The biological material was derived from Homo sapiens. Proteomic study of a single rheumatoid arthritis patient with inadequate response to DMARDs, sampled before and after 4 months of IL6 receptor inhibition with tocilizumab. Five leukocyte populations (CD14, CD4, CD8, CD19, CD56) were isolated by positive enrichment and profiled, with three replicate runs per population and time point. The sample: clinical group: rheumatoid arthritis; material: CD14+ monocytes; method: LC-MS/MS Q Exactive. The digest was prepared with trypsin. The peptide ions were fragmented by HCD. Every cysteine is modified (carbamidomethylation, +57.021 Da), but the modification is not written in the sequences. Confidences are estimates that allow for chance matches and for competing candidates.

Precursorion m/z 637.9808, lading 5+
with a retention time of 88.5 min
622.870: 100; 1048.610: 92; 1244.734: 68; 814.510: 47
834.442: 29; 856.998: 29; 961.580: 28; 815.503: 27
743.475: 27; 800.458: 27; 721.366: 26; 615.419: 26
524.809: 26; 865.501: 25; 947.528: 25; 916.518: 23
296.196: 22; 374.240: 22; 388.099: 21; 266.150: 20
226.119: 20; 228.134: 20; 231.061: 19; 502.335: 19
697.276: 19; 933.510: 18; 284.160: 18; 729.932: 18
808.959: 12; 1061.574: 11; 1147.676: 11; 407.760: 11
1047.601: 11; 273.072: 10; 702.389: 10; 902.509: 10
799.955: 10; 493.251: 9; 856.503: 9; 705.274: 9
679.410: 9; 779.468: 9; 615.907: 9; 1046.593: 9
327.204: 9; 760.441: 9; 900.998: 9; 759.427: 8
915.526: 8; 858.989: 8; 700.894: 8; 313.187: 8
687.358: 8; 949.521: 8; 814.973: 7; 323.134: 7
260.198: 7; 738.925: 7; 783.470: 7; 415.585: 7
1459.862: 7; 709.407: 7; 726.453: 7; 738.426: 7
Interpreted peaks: 260.198 y2 | 374.240 y3 | 502.335 y4 | 615.419 y5 | 743.475 y6 | 814.510 y7 | 407.760 y7(2+) | 961.580 y8 | 1048.610 y9 | 524.809 y9(2+) | 1147.676 y10 | 1244.734 y11 | 622.870 y11(2+) | 415.585 y11(3+) | 679.410 y12(2+) | 729.932 y13(2+) | 779.468 y14(2+) | 327.204 b3 | 933.510 b8 | 1046.593 b9 | 814.973 b14(2+) | 726.453 y6-17 | 228.134 internal-NL | 266.150 internal-PVS-18 | 284.160 internal-PVS | 313.187 internal-AQL | 493.251 internal-NLQH | 1047.601 b9 M+1
Peptide candidates:
- LVNLQHLDLLNNKLVTLPVSFAQLKNLK, confident
Modifications: none; Error: -0.7 ppm; Backbone bonds with an ion: 16 of 27; Protein match: Leucine-rich repeat-containing protein 59 (LRRC59, Q96AG4); Protein positions: 84-111; Taxon: Homo sapiens; Residues the ladder does not order: L1-N3, L4-D8, L10-L14, L27-K28